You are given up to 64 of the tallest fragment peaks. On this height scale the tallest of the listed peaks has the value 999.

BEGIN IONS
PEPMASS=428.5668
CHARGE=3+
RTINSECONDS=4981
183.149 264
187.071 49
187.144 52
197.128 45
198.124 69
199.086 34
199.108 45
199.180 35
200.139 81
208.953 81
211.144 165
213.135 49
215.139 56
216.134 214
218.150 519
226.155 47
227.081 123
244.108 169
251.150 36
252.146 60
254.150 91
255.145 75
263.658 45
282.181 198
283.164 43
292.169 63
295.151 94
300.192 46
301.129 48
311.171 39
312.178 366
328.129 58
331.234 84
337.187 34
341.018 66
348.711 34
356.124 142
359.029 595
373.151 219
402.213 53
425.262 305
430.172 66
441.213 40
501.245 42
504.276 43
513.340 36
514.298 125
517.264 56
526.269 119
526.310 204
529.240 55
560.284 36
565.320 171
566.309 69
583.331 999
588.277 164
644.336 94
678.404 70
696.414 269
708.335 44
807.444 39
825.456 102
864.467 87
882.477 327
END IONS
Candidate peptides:
  SKWGEIGTLHR, probability 99%
Elemental formula: C57H90N18O16
Mass error: +0.3 ppm
Intensity explained: 59%
Bond coverage: 8 of 10
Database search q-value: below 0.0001
Protein: L-cysteine S-thiosulfotransferase subunit SoxA (soxA, Q8KDM7)
Protein positions: 232-242
Precursor neutral mass: 1282.679 Da
Residues whose order the peaks leave open: S1-K2, H10-R11
Peak annotations: 312.18 [y2] | 425.26 [y3] | 213.14 [y3(2+)] | 526.31 [y4] | 263.66 [y4(2+)] | 583.33 [y5] | 292.17 [y5(2+)] | 696.41 [y6] | 348.71 [y6(2+)] | 825.46 [y7] | 882.48 [y8] | 216.13 [b2] | 402.21 [b3] | 588.28 [b5] | 295.15 [y2-NH3] | 255.15 [y4-NH3(2+)] | 565.32 [y5-H2O] | 566.31 [y5-NH3] | 283.16 [y5-H2O(2+)] | 678.40 [y6-H2O] | 807.44 [y7-H2O] | 864.47 [y8-H2O] | 526.27 [y9-NH3(2+)] | 198.12 [b2-H2O] | 199.11 [b2-NH3] | 560.28 [a5] | 187.07 [internal-GE] | 187.14 [internal-TL-CO] | 197.13 [internal-TL-H2O] | 215.14 [internal-TL] | 244.11 [internal-WG] | 251.15 [internal-LH] | 373.15 [internal-WGE] | 501.25 [internal-KWGE]

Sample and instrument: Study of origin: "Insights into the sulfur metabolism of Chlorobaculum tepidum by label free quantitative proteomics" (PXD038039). Organism(s): Chlorobaculum tepidum TLS. Digestion was done with trypsin. Frag. method: HCD.